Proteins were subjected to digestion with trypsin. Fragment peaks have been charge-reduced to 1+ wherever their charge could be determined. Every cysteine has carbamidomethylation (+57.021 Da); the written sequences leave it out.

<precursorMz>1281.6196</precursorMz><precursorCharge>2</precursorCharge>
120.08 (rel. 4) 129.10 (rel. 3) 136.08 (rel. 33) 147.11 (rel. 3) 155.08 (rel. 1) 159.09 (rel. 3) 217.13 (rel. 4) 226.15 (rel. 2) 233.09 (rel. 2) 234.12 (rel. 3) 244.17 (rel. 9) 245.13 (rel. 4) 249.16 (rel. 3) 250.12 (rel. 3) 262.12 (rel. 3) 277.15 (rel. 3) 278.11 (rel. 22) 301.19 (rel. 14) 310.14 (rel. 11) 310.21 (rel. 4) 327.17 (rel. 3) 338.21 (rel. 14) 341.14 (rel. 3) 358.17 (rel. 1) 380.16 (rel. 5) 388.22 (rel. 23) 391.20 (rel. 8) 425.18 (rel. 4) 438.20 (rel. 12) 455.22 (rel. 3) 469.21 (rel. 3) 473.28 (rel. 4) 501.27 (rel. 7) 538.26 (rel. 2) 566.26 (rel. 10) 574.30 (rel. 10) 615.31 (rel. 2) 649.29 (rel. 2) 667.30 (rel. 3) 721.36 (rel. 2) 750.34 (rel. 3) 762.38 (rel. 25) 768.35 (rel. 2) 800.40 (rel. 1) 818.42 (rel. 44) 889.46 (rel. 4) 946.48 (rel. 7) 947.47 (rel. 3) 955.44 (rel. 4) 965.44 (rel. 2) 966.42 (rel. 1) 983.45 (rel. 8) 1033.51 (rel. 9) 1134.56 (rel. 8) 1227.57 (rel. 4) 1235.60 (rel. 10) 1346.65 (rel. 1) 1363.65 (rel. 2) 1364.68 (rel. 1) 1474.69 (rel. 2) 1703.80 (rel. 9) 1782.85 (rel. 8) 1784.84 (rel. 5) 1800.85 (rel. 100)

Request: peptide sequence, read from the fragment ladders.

Precursor m/z 1281.6196, charge 2+, neutral mass 2561.225 Da.

The y series goes from the C-terminus, and its starting value is water plus a proton (19.018):
y1 147.11: +128.09 = K
y2 244.17: +97.06 = P
y3 301.19: +57.02 = G
y4 388.22: +87.03 = S
y5 574.30: +186.08 = W
y7 818.42: +244.12 = a gap consistent with F + P, or L/I + M
y8 889.46: +71.04 = A
y9 946.48: +57.02 = G
y10 1033.51: +87.03 = S
y11 1134.56: +101.05 = T
y12 1235.60: +101.04 = T
y ion 1703.80: +468.20 = unidentified residues
y ion 1800.85: +97.05 = P
Gap from the last y ion to MH+: 761.38 = unidentified residues

b fragments, read from the N-terminus, starting with one proton (1.007):
b ion 338.21: +337.20 = unidentified residues
b ion 501.27: +163.06 = Y
b ion 615.31: +114.04 = N
b ion 762.38: +147.07 = F

Result: [337.20 Da]YNFP[468.20 Da]TTSGA[244.12 Da]WSGPK, incomplete where a mass is shown.

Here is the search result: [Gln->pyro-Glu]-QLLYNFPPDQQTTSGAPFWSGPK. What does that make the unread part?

[Gln->pyro-Glu]-QLL weighs 337.200, for the gap of 337.20.
PDQQ weighs 468.197, for the gap of 468.20.
PF weighs 244.121, for the gap of 244.12.
Whole peptide: calculated 2561.223 Da, measured 2561.225.

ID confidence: confident
Assignments: imm(F) 120.08; y1-H2O 129.10; imm(Y) 136.08; y1 147.11; int(GP) 155.08; imm(W) 159.09; int(FP-CO) 217.13; y2-H2O 226.15; int(NF-CO) 234.12; y2 244.17; int(FP) 245.13; int(LY-CO) 249.16; int(YN-CO) 250.12; int(NF) 262.12; int(LY) 277.15; int(YN) 278.11; y3 301.19; int(PPD) 310.14; a3 310.21; b3 338.21; int(PDQ) 341.14; int(QQT) 358.17; y4 388.22; int(LYN) 391.20; int(YNF) 425.18; int(PPDQ) 438.20; int(PDQQ) 469.21; a4 473.28; b4 501.27; int(LYNF) 538.26; int(PPDQQ) 566.26; y5 574.30; b5 615.31; int(PPDQQT) 667.30; b6 762.38; y7 818.42; y8 889.46; y9 946.48; y10 1033.51; y11 1134.56; y12 1235.60; y13-NH3 1346.65; y14-NH3 1474.69; y16 1703.80; y17-H2O 1782.85; y17 1800.85